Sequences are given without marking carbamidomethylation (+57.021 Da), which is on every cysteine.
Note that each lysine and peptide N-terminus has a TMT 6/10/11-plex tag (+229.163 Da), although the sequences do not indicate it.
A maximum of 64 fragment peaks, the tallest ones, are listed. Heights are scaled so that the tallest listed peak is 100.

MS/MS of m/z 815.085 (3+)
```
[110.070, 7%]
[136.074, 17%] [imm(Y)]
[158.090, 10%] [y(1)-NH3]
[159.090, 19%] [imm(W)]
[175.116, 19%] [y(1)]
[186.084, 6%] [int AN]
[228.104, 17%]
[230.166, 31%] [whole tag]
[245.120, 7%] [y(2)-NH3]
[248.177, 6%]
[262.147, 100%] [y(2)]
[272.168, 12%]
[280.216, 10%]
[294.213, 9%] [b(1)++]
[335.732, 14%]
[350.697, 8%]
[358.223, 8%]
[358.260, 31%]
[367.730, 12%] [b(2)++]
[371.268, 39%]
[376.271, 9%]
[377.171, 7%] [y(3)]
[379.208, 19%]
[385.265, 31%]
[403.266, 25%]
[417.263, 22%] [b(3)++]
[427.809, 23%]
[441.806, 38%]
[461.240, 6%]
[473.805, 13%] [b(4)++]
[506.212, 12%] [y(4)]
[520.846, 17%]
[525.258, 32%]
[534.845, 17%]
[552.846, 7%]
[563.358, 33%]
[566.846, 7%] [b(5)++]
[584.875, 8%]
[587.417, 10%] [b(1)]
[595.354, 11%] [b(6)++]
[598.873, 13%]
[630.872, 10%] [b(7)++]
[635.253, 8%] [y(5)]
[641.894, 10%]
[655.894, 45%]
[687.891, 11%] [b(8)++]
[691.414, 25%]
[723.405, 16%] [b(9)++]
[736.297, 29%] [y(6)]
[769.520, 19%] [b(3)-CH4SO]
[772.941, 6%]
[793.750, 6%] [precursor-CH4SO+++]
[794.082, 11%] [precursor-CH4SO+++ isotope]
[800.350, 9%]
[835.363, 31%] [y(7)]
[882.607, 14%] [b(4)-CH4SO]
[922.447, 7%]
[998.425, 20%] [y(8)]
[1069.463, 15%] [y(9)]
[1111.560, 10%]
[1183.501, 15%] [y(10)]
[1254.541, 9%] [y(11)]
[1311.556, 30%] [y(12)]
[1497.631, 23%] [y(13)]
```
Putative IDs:
  KM[Oxidation]VIWGANAYVTEEDSR (confidence 0.99)
Mods: oxidation on M2 | Molecular formula: C102[13C]8H173N25[15N]2O33S | Intensity explained: 52% | Cleavages seen: 16 of 16 | From protein: Serine hydrolase BPHL (Bphl, Q8R164) | Position in protein: 158-174 | Observed mass: 2442.233 Da | Residues the ladder does not order: none

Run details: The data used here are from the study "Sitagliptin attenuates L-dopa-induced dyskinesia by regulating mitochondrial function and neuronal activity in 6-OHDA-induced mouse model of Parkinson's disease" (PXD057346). Sample origin: Mus musculus. Sample conditions: run type: fraction series; material: striatum; mixed conditions: vehicle + L-dopa and sitagliptin + L-dopa; fraction: fraction 11. The sample was digested using trypsin. Fragmentation: HCD; instrument: Orbitrap Exploris 240.